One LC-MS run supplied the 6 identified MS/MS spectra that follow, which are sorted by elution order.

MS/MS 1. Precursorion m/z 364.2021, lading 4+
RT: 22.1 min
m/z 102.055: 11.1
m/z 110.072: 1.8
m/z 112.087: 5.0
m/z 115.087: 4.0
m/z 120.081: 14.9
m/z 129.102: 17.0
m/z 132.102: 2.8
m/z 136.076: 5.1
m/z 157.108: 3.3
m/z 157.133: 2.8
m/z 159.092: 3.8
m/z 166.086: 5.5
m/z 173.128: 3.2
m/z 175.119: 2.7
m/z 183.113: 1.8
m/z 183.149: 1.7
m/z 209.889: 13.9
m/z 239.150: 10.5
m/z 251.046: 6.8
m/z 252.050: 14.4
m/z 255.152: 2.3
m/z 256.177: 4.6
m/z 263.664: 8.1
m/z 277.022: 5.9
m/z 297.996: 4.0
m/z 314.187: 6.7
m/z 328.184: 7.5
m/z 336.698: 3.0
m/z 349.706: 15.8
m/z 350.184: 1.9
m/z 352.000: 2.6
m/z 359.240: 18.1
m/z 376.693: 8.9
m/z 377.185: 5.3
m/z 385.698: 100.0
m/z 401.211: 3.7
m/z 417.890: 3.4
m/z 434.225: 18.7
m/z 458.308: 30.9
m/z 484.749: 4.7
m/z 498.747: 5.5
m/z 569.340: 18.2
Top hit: RNVREDPEVRIA (firm, 99%)
Molecular formula: C60H104N22O20
Theoretical neutral mass: 1452.7797 Da
Bond coverage: 7 of 11
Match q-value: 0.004
Annotation:
Imm-E: 102.055
Imm-R-NH3: 112.087
b4-NH3^2: 255.152
int VR: 256.177
b4^2: 263.664
b5^2: 328.184
y3: 359.240
b6-H2O^2: 376.693
b6-NH3^2: 377.185
b6^2: 385.698
b10^3: 417.890
b7^2: 434.225
y4: 458.308
b8^2: 498.747
y5-H2O: 569.340

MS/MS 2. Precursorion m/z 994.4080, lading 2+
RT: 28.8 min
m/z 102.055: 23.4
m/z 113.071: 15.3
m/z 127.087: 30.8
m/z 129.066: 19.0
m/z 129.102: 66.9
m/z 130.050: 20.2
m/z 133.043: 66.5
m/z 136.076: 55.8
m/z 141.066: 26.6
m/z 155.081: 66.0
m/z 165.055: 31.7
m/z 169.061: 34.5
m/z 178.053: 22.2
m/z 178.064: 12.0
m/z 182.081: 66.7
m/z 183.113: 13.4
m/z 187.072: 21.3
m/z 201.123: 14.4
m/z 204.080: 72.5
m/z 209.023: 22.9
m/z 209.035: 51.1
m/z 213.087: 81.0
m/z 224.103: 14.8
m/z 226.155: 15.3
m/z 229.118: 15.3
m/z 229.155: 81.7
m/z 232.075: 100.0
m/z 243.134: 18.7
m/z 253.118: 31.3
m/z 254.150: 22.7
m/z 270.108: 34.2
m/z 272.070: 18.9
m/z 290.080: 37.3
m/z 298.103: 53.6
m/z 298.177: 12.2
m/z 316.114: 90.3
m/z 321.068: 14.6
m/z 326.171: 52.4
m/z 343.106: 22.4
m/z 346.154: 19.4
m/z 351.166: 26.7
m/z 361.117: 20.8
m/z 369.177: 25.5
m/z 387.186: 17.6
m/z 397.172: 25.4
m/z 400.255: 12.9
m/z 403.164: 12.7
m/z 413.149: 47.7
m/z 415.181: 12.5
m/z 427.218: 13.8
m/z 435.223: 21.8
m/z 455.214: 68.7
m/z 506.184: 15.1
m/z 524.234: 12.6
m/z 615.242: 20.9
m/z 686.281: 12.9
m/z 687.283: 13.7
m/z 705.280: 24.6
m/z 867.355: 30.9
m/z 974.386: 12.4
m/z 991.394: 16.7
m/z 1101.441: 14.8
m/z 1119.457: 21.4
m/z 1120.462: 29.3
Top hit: EGEVC[+57.0215]C[+57.0215]GKAQPDLEC[+57.0215]AY with an M+2 precursor (firm, 99%)
Molecular formula: C80H124N22O31S3
Theoretical neutral mass: 1984.7965 Da
Bond coverage: 8 of 16
Annotation:
a1: 102.055
Imm-C(cam): 133.043
Imm-Y: 136.076
b2-H2O: 169.061
y1: 182.081
b2: 187.072
y2: 253.118
b3-H2O: 298.103
b3: 316.114
int PDL: 326.171
int EC[+57.0215]A-H2O: 343.106
int C[+57.0215]GK: 346.154
int EC[+57.0215]A: 361.117
a4: 387.186
b4-H2O: 397.172
int LEC[+57.0215]: 403.164
y3: 413.149
b4: 415.181
int PDLE: 455.214
int C[+57.0215]C[+57.0215]GK: 506.184
int PDLEC[+57.0215]: 615.242
int PDLEC[+57.0215]A: 686.281
int PDLEC[+57.0215]A iso1: 687.283
y7: 867.355
b9: 991.394
b10-H2O: 1101.441
b10: 1119.457
b10 iso1: 1120.462

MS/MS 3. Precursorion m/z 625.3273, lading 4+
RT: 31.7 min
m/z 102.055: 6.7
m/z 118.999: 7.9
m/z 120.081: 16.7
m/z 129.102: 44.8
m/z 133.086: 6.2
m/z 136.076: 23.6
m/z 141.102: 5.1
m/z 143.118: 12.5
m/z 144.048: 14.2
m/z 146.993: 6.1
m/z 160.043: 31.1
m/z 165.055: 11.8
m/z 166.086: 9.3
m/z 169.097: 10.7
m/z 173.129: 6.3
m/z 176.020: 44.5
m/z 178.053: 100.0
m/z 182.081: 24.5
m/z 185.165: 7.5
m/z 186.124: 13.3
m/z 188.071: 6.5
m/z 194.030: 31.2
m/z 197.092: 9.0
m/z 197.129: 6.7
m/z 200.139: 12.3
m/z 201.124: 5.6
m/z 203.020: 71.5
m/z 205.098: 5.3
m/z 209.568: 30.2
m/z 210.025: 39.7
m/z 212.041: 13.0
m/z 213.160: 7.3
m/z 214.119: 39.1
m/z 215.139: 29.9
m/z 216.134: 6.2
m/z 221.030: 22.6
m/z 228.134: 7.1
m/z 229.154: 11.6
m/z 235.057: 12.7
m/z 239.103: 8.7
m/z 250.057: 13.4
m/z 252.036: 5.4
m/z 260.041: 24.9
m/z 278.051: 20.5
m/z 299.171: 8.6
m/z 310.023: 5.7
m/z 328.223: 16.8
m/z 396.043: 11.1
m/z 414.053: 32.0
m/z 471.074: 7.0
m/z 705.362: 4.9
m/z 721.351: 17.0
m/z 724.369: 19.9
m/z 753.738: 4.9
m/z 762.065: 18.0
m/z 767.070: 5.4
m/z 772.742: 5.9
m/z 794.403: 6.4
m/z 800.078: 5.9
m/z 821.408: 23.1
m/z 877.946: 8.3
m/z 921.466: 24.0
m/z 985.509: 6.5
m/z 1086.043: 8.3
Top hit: VNLGGSKSISISVARGGGRGSGFGGGY with an M+1 precursor (good, 90%)
Molecular formula: C106H173N35O35
Theoretical neutral mass: 2496.2833 Da
Bond coverage: 11 of 26
Annotation:
Imm-F: 120.081
Imm-Y: 136.076
y1: 182.081
a2: 186.124
b2-NH3: 197.092
b2: 214.119
int LGG: 228.134
y2: 239.103
y23^3: 705.362
y16^2: 721.351
y24^3: 724.369
b25^3: 753.738
y25^3: 762.065
b26^3: 772.742
y26^3: 800.078
y18^2: 821.408
y19^2: 877.946
y20^2: 921.466
y21^2: 985.509
y24^2: 1086.043

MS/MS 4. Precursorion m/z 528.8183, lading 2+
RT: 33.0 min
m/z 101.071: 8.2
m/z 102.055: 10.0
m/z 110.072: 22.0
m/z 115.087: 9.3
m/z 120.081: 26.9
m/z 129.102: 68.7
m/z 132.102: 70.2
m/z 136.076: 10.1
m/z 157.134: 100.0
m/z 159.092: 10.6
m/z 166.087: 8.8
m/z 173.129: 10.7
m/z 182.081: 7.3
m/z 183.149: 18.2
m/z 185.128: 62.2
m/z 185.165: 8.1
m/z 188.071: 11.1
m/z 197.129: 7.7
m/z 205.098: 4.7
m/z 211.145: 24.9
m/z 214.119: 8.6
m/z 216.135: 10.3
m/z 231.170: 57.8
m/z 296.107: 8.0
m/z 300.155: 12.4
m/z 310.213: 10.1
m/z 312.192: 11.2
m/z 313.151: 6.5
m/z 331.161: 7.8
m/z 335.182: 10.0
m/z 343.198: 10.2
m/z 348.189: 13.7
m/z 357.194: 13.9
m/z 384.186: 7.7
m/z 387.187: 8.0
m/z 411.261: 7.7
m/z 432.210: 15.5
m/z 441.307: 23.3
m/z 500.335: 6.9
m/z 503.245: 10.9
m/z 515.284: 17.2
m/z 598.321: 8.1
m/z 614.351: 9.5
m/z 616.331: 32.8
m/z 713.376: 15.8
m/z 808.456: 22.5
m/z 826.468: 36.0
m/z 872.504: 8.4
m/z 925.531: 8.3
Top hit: LADSKTPIVL (firm, 99%)
Molecular formula: C48H85N11O15
Theoretical neutral mass: 1055.6227 Da
Bond coverage: 8 of 9
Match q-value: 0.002
Annotation:
y1: 132.102
a2: 157.134
int PI-CO: 183.149
b2: 185.128
int PI: 211.145
int SK: 216.135
y2: 231.170
b3: 300.155
int PIV: 310.213
int TPI: 312.192
int DSK-H2O: 313.151
int DSK: 331.161
b7-H2O^2: 348.189
b7^2: 357.194
b4: 387.187
int TPIV: 411.261
int DSKT: 432.210
y4: 441.307
b5: 515.284
b6-H2O: 598.321
b6: 616.331
b7: 713.376
b8-H2O: 808.456
b8: 826.468
y8: 872.504
b9: 925.531

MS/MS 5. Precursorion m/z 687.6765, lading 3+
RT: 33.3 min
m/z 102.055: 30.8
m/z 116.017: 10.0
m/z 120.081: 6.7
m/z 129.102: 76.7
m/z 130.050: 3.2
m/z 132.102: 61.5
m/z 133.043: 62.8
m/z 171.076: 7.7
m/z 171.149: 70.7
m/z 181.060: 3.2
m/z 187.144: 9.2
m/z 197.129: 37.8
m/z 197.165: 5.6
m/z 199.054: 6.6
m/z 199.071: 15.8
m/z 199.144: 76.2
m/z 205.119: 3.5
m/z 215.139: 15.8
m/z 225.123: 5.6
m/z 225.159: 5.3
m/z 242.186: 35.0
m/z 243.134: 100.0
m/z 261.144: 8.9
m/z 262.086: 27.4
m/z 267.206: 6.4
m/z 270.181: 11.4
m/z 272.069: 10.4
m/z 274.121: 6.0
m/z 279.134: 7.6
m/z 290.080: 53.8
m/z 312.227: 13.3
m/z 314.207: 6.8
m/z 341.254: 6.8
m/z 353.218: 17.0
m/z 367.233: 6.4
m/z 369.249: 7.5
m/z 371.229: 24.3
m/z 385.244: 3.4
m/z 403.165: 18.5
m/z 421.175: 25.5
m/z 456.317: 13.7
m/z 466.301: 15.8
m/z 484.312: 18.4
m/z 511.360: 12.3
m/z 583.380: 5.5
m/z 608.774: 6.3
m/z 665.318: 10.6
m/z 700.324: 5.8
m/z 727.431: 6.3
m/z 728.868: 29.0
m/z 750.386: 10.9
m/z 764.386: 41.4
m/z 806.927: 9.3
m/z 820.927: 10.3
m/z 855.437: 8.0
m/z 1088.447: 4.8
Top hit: VVIKASEVDDREDAIC[+57.0215]EL (firm, 99%)
Molecular formula: C86H145N23O33S
Theoretical neutral mass: 2060.0096 Da
Bond coverage: 9 of 17
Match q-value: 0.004
Annotation:
Imm-E: 102.055
y1: 132.102
Imm-C(cam): 133.043
a2: 171.149
b2: 199.144
int IK: 242.186
y2-H2O: 243.134
y2: 261.144
int C[+57.0215]E-CO: 262.086
int C[+57.0215]E-H2O: 272.069
int IC[+57.0215]: 274.121
int C[+57.0215]E: 290.080
b3: 312.227
int VIK: 341.254
y3-H2O: 403.165
y3: 421.175
b5: 511.360
b7: 727.431
b13^2: 728.868
b14^2: 764.386
b15^2: 820.927

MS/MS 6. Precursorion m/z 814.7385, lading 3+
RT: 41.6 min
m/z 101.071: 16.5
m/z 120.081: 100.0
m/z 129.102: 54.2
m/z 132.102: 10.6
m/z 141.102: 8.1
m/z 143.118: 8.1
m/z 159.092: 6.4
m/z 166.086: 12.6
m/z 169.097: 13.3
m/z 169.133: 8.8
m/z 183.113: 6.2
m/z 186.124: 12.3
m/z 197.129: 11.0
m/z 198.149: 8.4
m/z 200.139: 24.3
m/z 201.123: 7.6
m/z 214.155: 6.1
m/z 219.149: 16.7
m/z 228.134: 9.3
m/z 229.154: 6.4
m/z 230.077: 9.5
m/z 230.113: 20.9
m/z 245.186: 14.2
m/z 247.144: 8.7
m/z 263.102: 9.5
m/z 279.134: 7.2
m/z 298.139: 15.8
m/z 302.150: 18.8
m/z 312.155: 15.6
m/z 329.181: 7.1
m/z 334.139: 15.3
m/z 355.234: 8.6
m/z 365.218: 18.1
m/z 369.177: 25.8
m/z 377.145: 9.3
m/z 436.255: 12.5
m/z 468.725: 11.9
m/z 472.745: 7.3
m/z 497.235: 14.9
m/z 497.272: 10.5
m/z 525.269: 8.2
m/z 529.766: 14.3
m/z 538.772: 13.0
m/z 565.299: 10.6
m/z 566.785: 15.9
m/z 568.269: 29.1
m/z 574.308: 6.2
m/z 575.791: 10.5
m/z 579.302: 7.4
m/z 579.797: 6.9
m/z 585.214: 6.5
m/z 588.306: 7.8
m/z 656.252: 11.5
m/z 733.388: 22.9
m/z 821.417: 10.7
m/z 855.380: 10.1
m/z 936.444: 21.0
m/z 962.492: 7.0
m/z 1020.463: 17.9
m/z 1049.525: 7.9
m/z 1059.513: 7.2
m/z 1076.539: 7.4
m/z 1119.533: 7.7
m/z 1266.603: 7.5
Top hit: QVKSGSIFDNVFVGDDPAEAKAF with an M+1 precursor (firm, 99%)
Molecular formula: C110H165N27O36
Theoretical neutral mass: 2440.1911 Da
Bond coverage: 11 of 22
Annotation:
a1: 101.071
Imm-F: 120.081
y1: 166.086
y3^2: 183.113
a2: 200.139
b2: 228.134
int PAE: 298.139
int EAK: 329.181
y3: 365.218
int PAEA: 369.177
int FDN: 377.145
y4: 436.255
b9-H2O^2: 472.745
int PAEAK: 497.272
b10-H2O^2: 529.766
b10^2: 538.772
y5: 565.299
b11-H2O^2: 579.302
b11-NH3^2: 579.797
b11^2: 588.306
y7: 733.388
b9: 962.492
y10: 1020.463
b10-NH3: 1059.513
b10: 1076.539
y11: 1119.533
y12: 1266.603

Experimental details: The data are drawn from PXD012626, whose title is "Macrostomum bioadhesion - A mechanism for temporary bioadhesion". The sample comes from Macrostomum lignano. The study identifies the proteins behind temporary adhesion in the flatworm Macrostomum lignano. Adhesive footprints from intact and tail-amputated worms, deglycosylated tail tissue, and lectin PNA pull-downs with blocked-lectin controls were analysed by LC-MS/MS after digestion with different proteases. Enzyme: chymotrypsin. MS2 spectra: HCD, acquired on Q Exactive.